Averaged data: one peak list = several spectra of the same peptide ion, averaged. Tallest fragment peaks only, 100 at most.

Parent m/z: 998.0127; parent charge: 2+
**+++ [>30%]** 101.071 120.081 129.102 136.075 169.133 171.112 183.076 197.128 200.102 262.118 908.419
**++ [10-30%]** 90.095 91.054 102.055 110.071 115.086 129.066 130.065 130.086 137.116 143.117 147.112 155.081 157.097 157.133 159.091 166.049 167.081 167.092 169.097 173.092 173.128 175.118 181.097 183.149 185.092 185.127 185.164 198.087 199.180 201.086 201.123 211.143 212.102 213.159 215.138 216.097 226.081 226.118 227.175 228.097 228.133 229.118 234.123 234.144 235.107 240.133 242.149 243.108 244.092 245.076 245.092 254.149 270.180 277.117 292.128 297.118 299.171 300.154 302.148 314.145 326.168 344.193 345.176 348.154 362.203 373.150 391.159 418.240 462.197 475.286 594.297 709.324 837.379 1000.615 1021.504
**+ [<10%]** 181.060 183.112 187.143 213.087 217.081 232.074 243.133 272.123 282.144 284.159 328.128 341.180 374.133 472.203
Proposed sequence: LIFAPGFSTAEQVTDVSGR
Estimated confidence: possible, 60%
Peak assignments:
immonium Q 101.071
immonium E 102.055
immonium F 120.081
y1 175.118
a2 199.180
b2 227.175
y3-NH3 302.148
y4 418.240

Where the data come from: The sample material stems from Escherichia coli. Method used for fragmentation: HCD.